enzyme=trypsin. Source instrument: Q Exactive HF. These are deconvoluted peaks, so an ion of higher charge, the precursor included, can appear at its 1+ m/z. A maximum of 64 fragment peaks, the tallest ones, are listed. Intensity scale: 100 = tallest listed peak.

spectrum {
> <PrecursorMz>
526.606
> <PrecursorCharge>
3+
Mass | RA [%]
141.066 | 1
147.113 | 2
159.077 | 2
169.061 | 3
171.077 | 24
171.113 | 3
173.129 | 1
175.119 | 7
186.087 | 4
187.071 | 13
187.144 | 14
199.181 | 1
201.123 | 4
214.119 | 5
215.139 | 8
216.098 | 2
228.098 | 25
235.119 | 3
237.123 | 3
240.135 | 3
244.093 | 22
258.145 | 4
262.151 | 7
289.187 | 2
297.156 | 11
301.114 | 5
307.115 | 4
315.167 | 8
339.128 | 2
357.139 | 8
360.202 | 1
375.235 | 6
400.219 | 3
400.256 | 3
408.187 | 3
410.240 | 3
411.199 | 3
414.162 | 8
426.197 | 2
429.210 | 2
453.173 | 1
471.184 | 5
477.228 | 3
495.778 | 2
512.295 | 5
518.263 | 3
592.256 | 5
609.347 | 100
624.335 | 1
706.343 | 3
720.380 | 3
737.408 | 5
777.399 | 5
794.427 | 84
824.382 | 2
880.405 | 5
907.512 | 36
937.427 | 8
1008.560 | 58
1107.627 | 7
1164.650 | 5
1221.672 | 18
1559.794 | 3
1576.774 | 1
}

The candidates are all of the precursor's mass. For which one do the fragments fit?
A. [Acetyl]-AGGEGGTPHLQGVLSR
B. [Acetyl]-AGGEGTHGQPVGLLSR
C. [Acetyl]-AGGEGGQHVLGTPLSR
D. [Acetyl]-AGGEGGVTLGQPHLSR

D

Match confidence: 99%
Annotated peaks:
- y1, 175.119
- y2, 262.151
- y3, 375.235
- y4, 512.295
- y5, 609.347
- y6, 737.408
- y7, 794.427
- y8, 907.512
- y9, 1008.560
- y10, 1107.627
- y11, 1164.650
- y12, 1221.672
- b2, 171.077
- b3, 228.098
- b4, 357.139
- b5, 414.162
- b6, 471.184
- y6-NH3, 720.380
- y6-H2O++, 360.202
- y7-NH3, 777.399
- y9-H2O++, 495.778
- b4-H2O, 339.128
- b6-H2O, 453.173
- int GE-CO, 159.077
- int GE-H2O, 169.061
- int LG, 171.113
- int VT-CO, 173.129
- int GQ, 186.087
- int GE, 187.071
- int TL-CO, 187.144
- int VT, 201.123
- int GGV, 214.119
- int TL, 215.139
- int PH, 235.119
- int GVT-H2O, 240.135
- int GGE, 244.093
- int GVT, 258.145
- int GGEG, 301.114
- int GGVT, 315.167
- int TLGQ, 400.219